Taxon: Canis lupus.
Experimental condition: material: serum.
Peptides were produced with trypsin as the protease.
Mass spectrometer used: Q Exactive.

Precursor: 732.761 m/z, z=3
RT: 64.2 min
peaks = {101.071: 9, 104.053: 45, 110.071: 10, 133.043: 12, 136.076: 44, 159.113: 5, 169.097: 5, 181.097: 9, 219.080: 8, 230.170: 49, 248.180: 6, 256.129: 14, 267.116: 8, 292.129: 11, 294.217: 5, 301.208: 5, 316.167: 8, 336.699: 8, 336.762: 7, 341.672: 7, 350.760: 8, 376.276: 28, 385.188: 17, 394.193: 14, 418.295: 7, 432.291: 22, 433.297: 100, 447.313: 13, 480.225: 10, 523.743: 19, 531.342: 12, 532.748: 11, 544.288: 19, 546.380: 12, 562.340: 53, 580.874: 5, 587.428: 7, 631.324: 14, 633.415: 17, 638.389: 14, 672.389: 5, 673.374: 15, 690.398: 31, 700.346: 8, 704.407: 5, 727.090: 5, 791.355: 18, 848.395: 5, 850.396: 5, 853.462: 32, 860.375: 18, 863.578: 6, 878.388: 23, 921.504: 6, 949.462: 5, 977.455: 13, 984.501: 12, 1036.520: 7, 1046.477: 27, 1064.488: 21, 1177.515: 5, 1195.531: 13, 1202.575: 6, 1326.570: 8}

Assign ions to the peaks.
| m/z | ion |
|---|---|
| 101.071 | imm. Q |
| 133.043 | imm. C(cam) |
| 136.076 | imm. Y |
| 230.170 | tag ion |
| 294.217 | b1++ |
| 350.760 | b2++ |
| 376.276 | y1 |
| 432.291 | b3++ |
| 433.297 | y2 |
| 531.342 | b5++ |
| 546.380 | y3 |
| 580.874 | b6++ |
| 587.428 | b1 |
| 633.415 | y4 |
| 638.389 | b7++ |
| 727.090 | precursor-NH3+++ |
| 863.578 | b3 |
| 921.504 | y6 |
| 1036.520 | y7 |

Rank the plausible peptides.
[+229.1629]-K[+229.1629]IYPTVN[+0.9840]C[+57.0215]QSLGK[+229.1629]
Certainty: 99%
Other contenders: none